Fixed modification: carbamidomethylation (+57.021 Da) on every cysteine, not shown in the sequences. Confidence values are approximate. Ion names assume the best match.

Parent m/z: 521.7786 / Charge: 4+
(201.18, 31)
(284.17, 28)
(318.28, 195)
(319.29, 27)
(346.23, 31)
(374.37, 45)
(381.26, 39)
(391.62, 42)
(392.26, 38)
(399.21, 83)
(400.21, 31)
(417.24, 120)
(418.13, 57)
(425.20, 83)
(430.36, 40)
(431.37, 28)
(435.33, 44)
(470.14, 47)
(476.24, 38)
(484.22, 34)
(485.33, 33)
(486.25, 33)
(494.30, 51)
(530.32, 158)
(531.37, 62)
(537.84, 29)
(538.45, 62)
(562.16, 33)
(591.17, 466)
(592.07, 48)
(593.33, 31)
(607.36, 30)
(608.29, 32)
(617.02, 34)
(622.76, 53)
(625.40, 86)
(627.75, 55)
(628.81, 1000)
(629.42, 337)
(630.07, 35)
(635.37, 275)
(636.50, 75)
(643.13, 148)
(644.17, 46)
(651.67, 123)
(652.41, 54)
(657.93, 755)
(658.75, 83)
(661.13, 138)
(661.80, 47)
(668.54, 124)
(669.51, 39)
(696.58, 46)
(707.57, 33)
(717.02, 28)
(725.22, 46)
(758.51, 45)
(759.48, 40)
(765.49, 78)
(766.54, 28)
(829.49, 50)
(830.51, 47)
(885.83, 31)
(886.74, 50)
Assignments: b2 (201.18), y5²⁺ (318.28), y3 (425.20), b5 (530.32), b5 M+1 (531.37), y4 (538.45), y15³⁺ (591.17), y16³⁺ (628.81), y5 (635.37), y5 M+1 (636.50), b12²⁺ or y17-H2O³⁺ (651.67), y17³⁺ (657.93), y12²⁺ (696.58)
Hits:
1. LSISEYHASNLSFPLLHR 99%
Precursor error: +0.1 ppm | Matched intensity: 54% | Bonds covered: 8 of 17 | Stretches of unproven order: S4-E5, H7-F13, L16-R18

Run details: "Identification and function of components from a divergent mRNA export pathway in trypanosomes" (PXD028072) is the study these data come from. The material is from Trypanosoma cruzi Dm28c. Sample conditions: strain: Dm28c; treatment: pull-down bait TcSub2. The sample was digested using trypsin. Instrument | LTQ Orbitrap XL ETD. Fragment tolerance: 0.5 m/z.